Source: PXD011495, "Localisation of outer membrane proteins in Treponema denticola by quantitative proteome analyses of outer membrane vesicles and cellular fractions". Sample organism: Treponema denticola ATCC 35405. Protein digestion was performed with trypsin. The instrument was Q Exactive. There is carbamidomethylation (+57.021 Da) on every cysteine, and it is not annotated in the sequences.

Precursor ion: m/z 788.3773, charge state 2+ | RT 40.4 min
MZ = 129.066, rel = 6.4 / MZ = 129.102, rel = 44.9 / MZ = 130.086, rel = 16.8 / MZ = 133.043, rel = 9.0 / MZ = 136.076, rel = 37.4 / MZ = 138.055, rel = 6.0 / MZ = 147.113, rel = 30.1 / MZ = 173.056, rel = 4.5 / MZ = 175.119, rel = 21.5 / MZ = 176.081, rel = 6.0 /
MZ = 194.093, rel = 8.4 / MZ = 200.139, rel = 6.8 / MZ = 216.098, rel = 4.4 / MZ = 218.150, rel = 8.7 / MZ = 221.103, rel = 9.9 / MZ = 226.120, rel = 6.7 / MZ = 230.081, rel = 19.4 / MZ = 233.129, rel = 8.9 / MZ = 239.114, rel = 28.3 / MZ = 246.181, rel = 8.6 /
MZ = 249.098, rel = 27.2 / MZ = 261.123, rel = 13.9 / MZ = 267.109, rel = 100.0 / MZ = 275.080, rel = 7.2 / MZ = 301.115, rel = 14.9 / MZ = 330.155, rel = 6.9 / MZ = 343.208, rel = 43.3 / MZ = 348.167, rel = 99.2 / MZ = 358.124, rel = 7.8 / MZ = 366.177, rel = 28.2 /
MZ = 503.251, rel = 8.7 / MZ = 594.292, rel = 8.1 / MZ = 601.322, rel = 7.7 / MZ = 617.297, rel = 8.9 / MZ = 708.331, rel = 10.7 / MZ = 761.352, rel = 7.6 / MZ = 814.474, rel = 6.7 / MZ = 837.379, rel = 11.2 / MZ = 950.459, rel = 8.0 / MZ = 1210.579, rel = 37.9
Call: HEVPYIENCSTVK, probability 0.99
Molecular formula: C68H106N18O23S
Monoisotopic mass: 1574.7399 Da
Precursor mass error: +0.1 ppm
Explained intensity: 73%
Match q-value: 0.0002
From protein: Tail specific protease domain-containing protein (TDE_0715, Q73PT1)
Protein positions: 306-318
Precursor neutral mass: 1574.740 Da
Order not shown by the fragments: H1-E2, P4-Y5, C9-T11
Identified fragments: 129.10 is y1-H2O; 130.09 is y1-NH3; 133.04 is immonium C(cam); 136.08 is immonium Y; 147.11 is y1; 233.13 is PY-CO internal; 239.11 is a2; 246.18 is y2; 249.10 is b2-H2O; 261.12 is PY internal; 267.11 is b2; 275.08 is NC internal; 348.17 is b3-H2O; 366.18 is b3; 503.25 is PYIE internal; 594.29 is y5; 617.30 is PYIEN internal; 708.33 is y6; 837.38 is y7; 950.46 is y8; 1210.58 is y10